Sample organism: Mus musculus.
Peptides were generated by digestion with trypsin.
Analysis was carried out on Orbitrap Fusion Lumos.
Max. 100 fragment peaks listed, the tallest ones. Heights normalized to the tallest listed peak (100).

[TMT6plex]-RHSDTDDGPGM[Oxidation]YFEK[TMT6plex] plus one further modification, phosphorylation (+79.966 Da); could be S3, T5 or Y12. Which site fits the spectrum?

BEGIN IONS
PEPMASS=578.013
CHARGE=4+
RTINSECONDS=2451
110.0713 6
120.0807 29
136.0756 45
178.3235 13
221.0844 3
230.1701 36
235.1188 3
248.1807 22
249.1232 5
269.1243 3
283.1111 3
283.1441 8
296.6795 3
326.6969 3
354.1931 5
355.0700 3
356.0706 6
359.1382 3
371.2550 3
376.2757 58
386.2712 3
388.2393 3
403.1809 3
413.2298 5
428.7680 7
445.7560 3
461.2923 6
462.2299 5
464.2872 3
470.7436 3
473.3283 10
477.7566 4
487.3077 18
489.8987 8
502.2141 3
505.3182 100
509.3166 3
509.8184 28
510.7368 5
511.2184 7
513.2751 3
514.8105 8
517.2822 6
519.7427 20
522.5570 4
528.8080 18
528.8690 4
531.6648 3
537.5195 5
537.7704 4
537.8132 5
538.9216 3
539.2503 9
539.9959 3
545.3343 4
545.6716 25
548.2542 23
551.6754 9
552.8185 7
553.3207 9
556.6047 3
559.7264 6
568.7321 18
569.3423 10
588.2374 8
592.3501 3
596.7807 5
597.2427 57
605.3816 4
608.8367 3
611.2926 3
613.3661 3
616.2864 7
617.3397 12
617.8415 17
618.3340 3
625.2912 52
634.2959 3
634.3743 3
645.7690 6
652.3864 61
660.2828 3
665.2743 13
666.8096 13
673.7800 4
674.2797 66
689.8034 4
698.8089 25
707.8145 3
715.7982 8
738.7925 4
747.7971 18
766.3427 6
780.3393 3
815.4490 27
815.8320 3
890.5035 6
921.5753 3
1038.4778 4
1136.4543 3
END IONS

Modified at S3: [TMT6plex]-RHS[Phospho]DTDDGPGM[Oxidation]YFEK[TMT6plex]. Modification at S3 explains b4+++ at 269.1243 and b4++ at 403.1809; modification at T5 does not. Modification at S3 explains b8++ at 597.2427, b10++ at 674.2797 and y4 at 815.4490; modification at Y12 does not.

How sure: secure, 99%
What each peak is:
mz,ion
110.0713,immonium H
120.0807,immonium F
136.0756,immonium Y
230.1701,tag ion
269.1243,b4+++
296.6795,b3-H3PO4++
326.6969,y3++
354.1931,b4-H3PO4++
359.1382,internal GPGM[Oxidation]
376.2757,y1
386.2712,b1
403.1809,b4++
462.2299,b6-H3PO4++
487.3077,y2-H2O
502.2141,b6-H2O++
505.3182,y2
511.2184,b6++
519.7427,b7-H3PO4++
548.2542,b8-H3PO4++
559.7264,b7-H2O++
568.7321,b7++
588.2374,b8-H2O++
592.3501,b3-H3PO4
596.7807,b9-H3PO4++
597.2427,b8++
625.2912,b10-H3PO4++
634.3743,y3-H2O
645.7690,b9++
652.3864,y3
665.2743,b10-H2O++
674.2797,b10++
698.8089,b11-H3PO4++
738.7925,b11-H2O++
747.7971,b11++
780.3393,b12-H3PO4++
815.4490,y4
1038.4778,b7-H3PO4
1136.4543,b7